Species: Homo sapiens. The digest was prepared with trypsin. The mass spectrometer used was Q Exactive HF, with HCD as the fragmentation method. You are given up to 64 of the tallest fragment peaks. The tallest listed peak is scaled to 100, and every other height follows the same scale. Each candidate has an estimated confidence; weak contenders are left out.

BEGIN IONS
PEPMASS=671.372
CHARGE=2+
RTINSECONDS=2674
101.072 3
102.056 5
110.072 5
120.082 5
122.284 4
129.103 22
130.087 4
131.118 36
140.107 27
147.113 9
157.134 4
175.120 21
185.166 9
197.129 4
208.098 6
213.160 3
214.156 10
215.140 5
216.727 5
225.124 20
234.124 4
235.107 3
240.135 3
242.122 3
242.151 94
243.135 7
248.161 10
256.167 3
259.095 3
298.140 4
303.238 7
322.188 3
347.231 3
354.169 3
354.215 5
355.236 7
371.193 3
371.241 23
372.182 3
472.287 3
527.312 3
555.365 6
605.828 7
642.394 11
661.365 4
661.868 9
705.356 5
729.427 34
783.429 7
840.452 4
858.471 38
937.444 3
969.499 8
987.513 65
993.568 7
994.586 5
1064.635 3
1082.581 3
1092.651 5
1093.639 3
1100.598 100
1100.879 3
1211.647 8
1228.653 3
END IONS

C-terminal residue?
The residue is arginine (R).

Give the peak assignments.
101.07 immonium Q; 102.06 immonium E; 175.12 y1; 197.13 int. PV; 214.16 a2; 215.14 int. IE-CO; 225.12 b2-NH3; 242.15 b2; 243.14 int. IE; 259.10 int. EE; 354.22 y3-NH3; 355.24 b3; 371.19 int. QIE; 371.24 y3; 555.37 y4; 605.83 y10-H2O^2; 642.39 y5; 729.43 y6; 840.45 y7-H2O; 858.47 y7; 969.50 y8-H2O; 987.51 y8; 1082.58 y9-H2O; 1100.60 y9; 1228.65 y10

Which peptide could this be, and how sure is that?
LQIEESSK(prop)PVR
Probability: 90%